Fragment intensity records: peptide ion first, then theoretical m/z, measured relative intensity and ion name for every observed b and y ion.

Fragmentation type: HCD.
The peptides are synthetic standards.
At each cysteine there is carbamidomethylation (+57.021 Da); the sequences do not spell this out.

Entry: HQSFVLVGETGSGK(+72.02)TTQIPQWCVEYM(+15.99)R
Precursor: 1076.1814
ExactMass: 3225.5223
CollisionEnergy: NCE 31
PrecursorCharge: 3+
mz: [175.119,266.125,322.154,353.157,485.218,499.259,599.294,614.260,642.779,712.378,750.378,800.902,811.446,851.426,868.468,997.510,1020.523,1098.558,1177.592,1242.611,1364.159,1701.844,1829.903]
rel: [3474,2286,1337,108,3604,106,3679,3213,3213,4919,892,1252,10000,432,137,1569,155,1609,103,798,367,392,1332]
ann: ["y1","b2","y2","b3","y3","b9++","b5","y4","y9++","b6","b14++","b15++","b7","b16++","b8","b9","b19++","b10","b21++","b12","y23++","b16","b17"]

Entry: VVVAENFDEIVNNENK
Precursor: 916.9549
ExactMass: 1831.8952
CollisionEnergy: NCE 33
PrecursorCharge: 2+
mz: [147.113,199.144,261.156,298.213,369.250,390.198,498.292,504.241,612.335,618.284,717.353,759.404,830.437,959.479,1003.473,1074.506,1221.575,1335.618,1464.660,1535.697,1634.766]
rel: [543,10000,1030,3325,1106,329,397,1198,234,2622,2257,325,822,889,230,1271,917,828,652,863,341]
ann: ["y1","b2","y2","b3","b4","y3","b5","y4","b6","y5","y6","b7","y7","y8","b9","y9","y10","y11","y12","y13","y14"]

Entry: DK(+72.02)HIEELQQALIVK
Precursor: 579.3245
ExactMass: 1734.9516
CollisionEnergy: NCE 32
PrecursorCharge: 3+
mz: [147.113,227.108,246.181,272.197,316.150,336.226,348.172,359.265,400.255,412.693,456.797,469.235,472.349,521.319,533.264,543.386,566.293,597.293,632.812,671.445,695.336,710.912,799.504,824.378,912.588,937.463,1041.630,1065.521,1170.673,1264.617]
rel: [6948,675,3479,140,525,839,485,1360,738,2168,334,1251,1554,696,357,4758,3557,699,520,3938,3076,69,3247,10000,396,2666,182,997,73,115]
ann: ["y1","b3++","y2","y5++","b2","y6++","b5++","y3","y7++","b6++","y8++","b7++","y4","y9++","b8++","y5","b4","b9++","b10++","y6","b5","y12++","y7","b6","y8","b7","y9","b8","y10","b10"]

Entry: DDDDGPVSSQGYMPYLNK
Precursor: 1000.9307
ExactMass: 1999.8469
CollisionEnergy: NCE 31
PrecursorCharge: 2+
mz: [147.113,231.061,261.156,346.088,374.240,518.137,537.303,615.189,634.356,714.258,765.396,801.290,888.322,928.460,985.481,1016.380,1113.540,1200.572,1287.604,1386.672,1540.746]
rel: [2883,1207,4109,187,2515,860,1210,1311,10000,614,2725,2311,167,2783,4485,114,220,945,2808,1043,354]
ann: ["y1","b2","y2","b3","y3","b5","y4","b6","y5","b7","y6","b8","b9","y7","y8","b10","y9","y10","y11","y12","y14"]

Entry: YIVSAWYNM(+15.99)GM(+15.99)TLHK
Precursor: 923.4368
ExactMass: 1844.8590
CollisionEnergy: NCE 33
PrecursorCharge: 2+
mz: [147.113,277.155,284.172,376.223,883.435,963.439,1126.502]
rel: [1940,10000,1946,1058,3608,1941,1815]
ann: ["y1","b2","y2","b3","b7","y8","y9"]

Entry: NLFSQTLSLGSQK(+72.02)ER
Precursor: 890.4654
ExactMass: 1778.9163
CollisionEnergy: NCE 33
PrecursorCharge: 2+
mz: [175.119,228.134,304.162,375.203,462.235,504.278,590.293,632.336,691.341,719.368,776.390,804.425,889.474,891.457,976.506,1089.590,1190.638,1318.696,1405.728,1552.797]
rel: [2600,4807,660,3855,576,934,207,674,496,1704,7764,262,3723,441,10000,5522,5439,2330,5635,1898]
ann: ["y1","b2","y2","b3","b4","y3","b5","y4","b6","y5","y6","b7","y7","b8","y8","y9","y10","y11","y12","y13"]

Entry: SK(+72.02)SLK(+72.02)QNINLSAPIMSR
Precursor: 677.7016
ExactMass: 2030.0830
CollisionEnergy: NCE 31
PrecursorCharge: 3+
mz: [175.119,262.151,288.155,302.168,337.686,344.697,375.187,408.727,465.748,488.271,522.290,579.312,603.328,635.854,672.359,674.365,679.370,688.388,761.397,763.415,816.446,872.475,874.482,885.477,930.489,988.524,1043.573,1157.616,1215.651,1270.700]
rel: [5591,1505,4365,3665,211,1245,5059,958,1724,1195,2111,61,9834,1383,443,3967,1292,2551,10000,1577,328,537,3528,864,2385,9863,2146,179,260,66]
ann: ["y1","y2","b2","y5++","y6++","b5++","b3","b6++","b7++","b4","b8++","b9++","y5","b10++","y12++","y6","b11++","b5","y7","b13++","b6","y15++","y8","b15++","b7","y9","b8","b9","y11","b10"]

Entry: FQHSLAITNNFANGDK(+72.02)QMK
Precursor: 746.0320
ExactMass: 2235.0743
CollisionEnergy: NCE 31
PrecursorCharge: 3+
mz: [147.113,276.134,278.153,307.158,342.677,389.692,406.212,413.193,446.713,449.743,482.232,500.225,506.764,555.766,563.786,606.328,613.309,637.320,672.838,684.346,721.355,778.376,797.430,812.393,892.419,898.478,912.451,963.456,979.971,1012.521,1110.525,1126.564,1224.568,1273.632,1338.611,1458.712]
rel: [3679,1146,1754,41,130,200,1698,1654,177,463,1106,1479,599,674,1794,3289,1360,1230,24,4011,1443,4028,4041,357,6704,892,424,10000,35,1002,1411,1093,128,525,359,99]
ann: ["y1","b2","y2","b5++","b6++","y6++","y3","b3","y7++","b8++","y8++","b4","b9++","y9++","b10++","y4","b5","b11++","b12++","b6","y5","y6","b7","y14++","y7","b8","y16++","y8","b17++","b9","y9","b10","y10","b11","y11","b13"]

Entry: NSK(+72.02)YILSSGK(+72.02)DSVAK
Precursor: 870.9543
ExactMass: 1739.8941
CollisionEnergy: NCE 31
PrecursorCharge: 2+
mz: [147.113,202.082,218.150,317.218,402.198,404.250,432.227,483.251,519.277,532.285,565.262,669.333,670.359,678.346,719.393,776.415,791.430,863.447,878.462,950.479,1063.563,1176.647,1339.710,1523.759]
rel: [3958,570,1757,1053,10000,2029,159,193,2201,241,4072,159,98,1752,419,1818,370,2563,210,5142,4028,4265,4158,59]
ann: ["y1","b2","y2","y3","b3","y4","y8++","b8++","y5","y10++","b4","b11++","y12++","b5","y6","y7","b6","y8","b7","y9","y10","y11","y12","b13"]

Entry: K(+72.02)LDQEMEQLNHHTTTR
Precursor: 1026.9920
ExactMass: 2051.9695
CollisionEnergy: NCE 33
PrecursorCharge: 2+
mz: [175.119,276.167,314.207,377.214,429.234,478.262,615.321,686.336,748.849,752.380,866.423,870.392,926.934,979.507,1107.565,1236.608,1367.648,1496.691,1739.777]
rel: [10000,2054,2725,3989,5190,6655,9688,1638,1522,4590,6782,1713,1674,4670,6826,6201,8813,4248,3406]
ann: ["y1","y2","b2","y3","b3","y4","y5","b5","y12++","y6","y7","y14++","y15++","y8","y9","y10","y11","y12","y14"]

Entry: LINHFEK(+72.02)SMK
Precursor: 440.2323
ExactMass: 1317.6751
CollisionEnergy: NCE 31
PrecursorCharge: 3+
mz: [147.113,227.175,341.218,347.676,365.185,478.277,489.739,521.272,546.761,565.301,603.303,694.344,841.412,978.471]
rel: [9321,5742,498,875,3740,1129,8735,409,10000,2578,6133,4404,6743,614]
ann: ["y1","b2","b3","y5++","y3","b4","y7++","b8++","y8++","y4","y9++","y5","y6","y7"]

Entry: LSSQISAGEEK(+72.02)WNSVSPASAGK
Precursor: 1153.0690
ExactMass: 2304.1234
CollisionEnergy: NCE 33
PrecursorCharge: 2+
mz: [147.113,201.123,204.134,275.171,288.155,362.203,416.214,433.241,529.298,530.293,617.325,716.394,803.426,917.469,1103.548,1303.664,1432.707,1561.749,1618.771,1689.808,1776.840]
rel: [484,2040,1416,1440,563,3599,3508,591,629,10000,9941,1309,2377,3477,2986,1765,1254,1057,2747,1107,2274]
ann: ["y1","b2","y2","y3","b3","y4","b4","y5","b5","y6","y7","y8","y9","y10","y11","y12","y13","y14","y15","y16","y17"]